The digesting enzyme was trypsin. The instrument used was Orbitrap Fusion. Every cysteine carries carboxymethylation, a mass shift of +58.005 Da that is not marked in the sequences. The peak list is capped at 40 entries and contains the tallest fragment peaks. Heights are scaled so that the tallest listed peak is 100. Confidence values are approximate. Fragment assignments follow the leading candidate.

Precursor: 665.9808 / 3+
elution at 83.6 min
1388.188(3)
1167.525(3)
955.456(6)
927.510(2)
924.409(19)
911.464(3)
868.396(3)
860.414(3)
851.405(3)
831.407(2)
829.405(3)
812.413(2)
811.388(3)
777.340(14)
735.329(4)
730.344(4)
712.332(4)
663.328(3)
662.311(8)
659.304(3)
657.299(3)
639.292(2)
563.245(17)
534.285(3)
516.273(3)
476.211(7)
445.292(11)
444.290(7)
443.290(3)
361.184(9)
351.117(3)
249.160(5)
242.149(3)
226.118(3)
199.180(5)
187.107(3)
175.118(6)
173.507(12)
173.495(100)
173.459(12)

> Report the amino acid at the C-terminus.
Arginine [R].

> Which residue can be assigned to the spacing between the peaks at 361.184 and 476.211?
Between the peaks lies a gap of 115.027, matching asparagine (N) with deamidation, for which the residue mass is 115.027.

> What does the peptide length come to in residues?
21 residues in total.

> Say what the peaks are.
175.12 → y1 +R
361.18 → y3 +AD
476.21 → y4 +N[Deamidated]
563.25 → y5 +S
662.31 → y6 +V
777.34 → y7 +D
924.41 → y8 +F
1167.53 → y11 +GSV
659.30 → b8
730.34 → b9 +A
829.41 → b10 +V
712.33 → b9-H2O
811.39 → b10-H2O
955.46 → b12-H2O
242.15 → AAV internal

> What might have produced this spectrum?
GTGGVDTAAVGSVFDVSN[Deamidated]ADR
Probability correct: 99%